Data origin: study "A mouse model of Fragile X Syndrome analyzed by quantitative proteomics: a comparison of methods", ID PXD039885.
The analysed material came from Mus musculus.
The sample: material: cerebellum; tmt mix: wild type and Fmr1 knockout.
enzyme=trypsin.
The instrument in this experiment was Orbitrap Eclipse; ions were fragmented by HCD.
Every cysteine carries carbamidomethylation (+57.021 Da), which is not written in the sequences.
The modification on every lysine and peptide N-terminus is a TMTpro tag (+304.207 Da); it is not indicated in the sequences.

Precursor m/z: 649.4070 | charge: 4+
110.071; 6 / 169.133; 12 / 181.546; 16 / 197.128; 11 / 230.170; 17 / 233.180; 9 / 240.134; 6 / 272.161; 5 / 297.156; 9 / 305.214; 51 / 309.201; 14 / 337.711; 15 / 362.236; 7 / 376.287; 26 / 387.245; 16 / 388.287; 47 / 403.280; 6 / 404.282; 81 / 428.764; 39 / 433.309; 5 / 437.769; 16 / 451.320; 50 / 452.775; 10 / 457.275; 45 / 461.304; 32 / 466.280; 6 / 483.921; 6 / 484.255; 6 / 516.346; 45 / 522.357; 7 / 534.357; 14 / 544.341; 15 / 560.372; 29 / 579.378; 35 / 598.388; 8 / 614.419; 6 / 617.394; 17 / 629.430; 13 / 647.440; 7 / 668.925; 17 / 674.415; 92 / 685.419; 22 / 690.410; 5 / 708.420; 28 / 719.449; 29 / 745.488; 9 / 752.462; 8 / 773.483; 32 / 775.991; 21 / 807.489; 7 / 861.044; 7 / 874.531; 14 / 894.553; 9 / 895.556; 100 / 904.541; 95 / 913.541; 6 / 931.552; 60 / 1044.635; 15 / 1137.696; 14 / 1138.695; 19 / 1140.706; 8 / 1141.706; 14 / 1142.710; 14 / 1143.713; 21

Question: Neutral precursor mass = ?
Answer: The neutral mass is 2593.599 Da, from (m/z − 1.00728) × 4.

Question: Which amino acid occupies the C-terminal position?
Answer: Lysine, i.e. K.

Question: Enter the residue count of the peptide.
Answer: It contains 18 residues.

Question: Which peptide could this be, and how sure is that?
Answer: GVVGGVTGIITKPVEGAK (0.99)

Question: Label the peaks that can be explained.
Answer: 451.320 y1 | 522.357 y2 | 579.378 y3 | 708.420 y4 | 807.489 y5 | 904.541 y6 | 452.775 y6²⁺ | 668.925 y7²⁺ | 719.449 y8²⁺ | 775.991 y9²⁺ | 861.044 y11²⁺ | 362.236 b1 | 461.304 b2 | 560.372 b3 | 617.394 b4 | 674.415 b5 | 773.483 b6 | 874.531 b7 | 931.552 b8 | 1044.635 b9 | 690.410 y4-H2O | 913.541 b8-H2O | 433.309 a2 | 745.488 a6 | 169.133 int. PV-CO | 197.128 int. PV | 272.161 int. TGI | 516.346 int. TK-H2O | 534.357 int. TK | 629.430 int. KPV | 647.440 int. ITK | 305.214 whole tag

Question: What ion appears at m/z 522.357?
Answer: At m/z 522.357: y2, corresponding to the last 2 residues (AK), charge 1+.

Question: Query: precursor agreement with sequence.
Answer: We calculate m/z 649.4070, so the error is 0.0 ppm.

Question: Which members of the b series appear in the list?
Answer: b1, b2, b3, b4, b5, b6, b7, b8 and b9.

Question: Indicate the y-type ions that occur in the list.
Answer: y1, y2, y3, y4, y5, y6, y7, y8, y9 and y11.